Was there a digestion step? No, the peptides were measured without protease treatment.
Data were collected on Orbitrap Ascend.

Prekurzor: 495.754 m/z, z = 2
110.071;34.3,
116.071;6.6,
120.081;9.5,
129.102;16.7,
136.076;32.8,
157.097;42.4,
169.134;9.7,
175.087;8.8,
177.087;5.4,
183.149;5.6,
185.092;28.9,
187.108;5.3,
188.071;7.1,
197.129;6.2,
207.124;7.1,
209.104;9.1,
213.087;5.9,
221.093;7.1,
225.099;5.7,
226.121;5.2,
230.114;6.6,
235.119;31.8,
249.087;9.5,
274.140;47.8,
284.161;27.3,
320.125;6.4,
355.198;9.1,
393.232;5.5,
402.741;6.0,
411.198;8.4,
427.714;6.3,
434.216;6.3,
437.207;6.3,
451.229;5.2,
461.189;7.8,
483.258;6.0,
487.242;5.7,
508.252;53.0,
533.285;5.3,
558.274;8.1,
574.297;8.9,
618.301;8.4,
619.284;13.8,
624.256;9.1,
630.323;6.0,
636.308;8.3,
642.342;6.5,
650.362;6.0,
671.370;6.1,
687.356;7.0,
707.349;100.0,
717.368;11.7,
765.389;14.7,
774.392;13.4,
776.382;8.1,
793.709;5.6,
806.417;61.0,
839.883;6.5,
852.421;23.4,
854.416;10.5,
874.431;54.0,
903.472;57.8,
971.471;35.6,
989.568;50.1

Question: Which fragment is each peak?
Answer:
177.087: y2 +SA
274.140: y3 +P
411.198: y4 +H
508.252: y5 +P
636.308: y6 +Q
707.349: y7 +A
806.417: y8 +V
903.472: y9 +P
185.092: b2 +SP
284.161: b3 +V
355.198: b4 +A
483.258: b5 +Q
717.368: b7 +PH
451.229: b9++ +PS
618.301: y6-H2O
619.284: y6-NH3
157.097: a2
487.242: parent-NH3++
169.134: internal PV-CO
197.129: internal PV
207.124: internal PH-CO
226.121: internal QP
235.119: internal PH
434.216: internal AQPH
110.071: H immonium

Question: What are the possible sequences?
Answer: SPVAQPHPSA
Certainty: 0.99
Could also be: n/a

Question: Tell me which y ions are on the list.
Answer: y2, y3, y4, y5, y6, y7, y8 and y9.

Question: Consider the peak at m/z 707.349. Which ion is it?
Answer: m/z 707.349: y7, the last 7 residues (AQPHPSA), charge 1+.